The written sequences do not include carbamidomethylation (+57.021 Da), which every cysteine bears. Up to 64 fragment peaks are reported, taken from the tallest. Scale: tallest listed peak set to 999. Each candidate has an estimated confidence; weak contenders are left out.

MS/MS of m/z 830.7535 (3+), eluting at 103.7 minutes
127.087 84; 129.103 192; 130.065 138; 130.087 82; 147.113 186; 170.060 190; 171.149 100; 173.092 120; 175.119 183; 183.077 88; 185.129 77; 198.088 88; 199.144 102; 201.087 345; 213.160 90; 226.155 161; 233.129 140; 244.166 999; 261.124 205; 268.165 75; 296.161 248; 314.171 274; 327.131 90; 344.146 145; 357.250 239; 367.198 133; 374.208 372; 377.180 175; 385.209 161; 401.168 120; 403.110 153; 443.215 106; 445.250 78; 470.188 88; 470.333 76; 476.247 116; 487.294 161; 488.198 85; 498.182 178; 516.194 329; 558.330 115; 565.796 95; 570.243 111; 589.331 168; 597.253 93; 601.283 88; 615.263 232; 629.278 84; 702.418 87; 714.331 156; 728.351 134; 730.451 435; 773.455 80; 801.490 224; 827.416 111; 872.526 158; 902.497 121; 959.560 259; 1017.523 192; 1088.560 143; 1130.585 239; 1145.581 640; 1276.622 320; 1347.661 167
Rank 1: IGDDDIVVVGGTENM(ox)SAAPYLLPK (0.99)
Mods: oxidation on M15
Molecular formula: C109H176N26O38S
Calculated mass: 2489.2360 Da
Error: +1.1 ppm
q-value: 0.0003
Observed mass: 2489.239 Da
Residues the ladder does not order: I1-D4, V9-M15, P19-Y20
Peak labels:
244.166 y2
730.451 y6
374.208 internal PYL
516.194 b5
959.560 y9
357.250 y3
801.490 y7
129.103 y1-H2O
147.113 y1
498.182 b5-H2O
487.294 internal PYLL
226.155 y2-H2O
872.526 y8
403.110 internal GDDD
344.146 internal DDI
728.351 b7
401.168 b4
827.416 b8
443.215 internal DDIV
601.283 a6
488.198 a5
629.278 b6
130.087 y1-NH3
470.333 y4
Apparently also in the isolation window: EALAMGADEAILVSDR/2 at m/z 830.91, with y1 175.119, b2 201.087, b3 314.171, y3 377.180, b4 385.209, y4 476.247, y5 589.331, y6 702.418, y7 773.455, y8 902.497, y9 1017.523, y10 1088.560, y11 1145.581, y12 1276.622, y13 1347.661

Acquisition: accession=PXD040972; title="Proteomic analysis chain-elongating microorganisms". Proteolytic enzyme: trypsin. These are HCD spectra acquired on Q Exactive.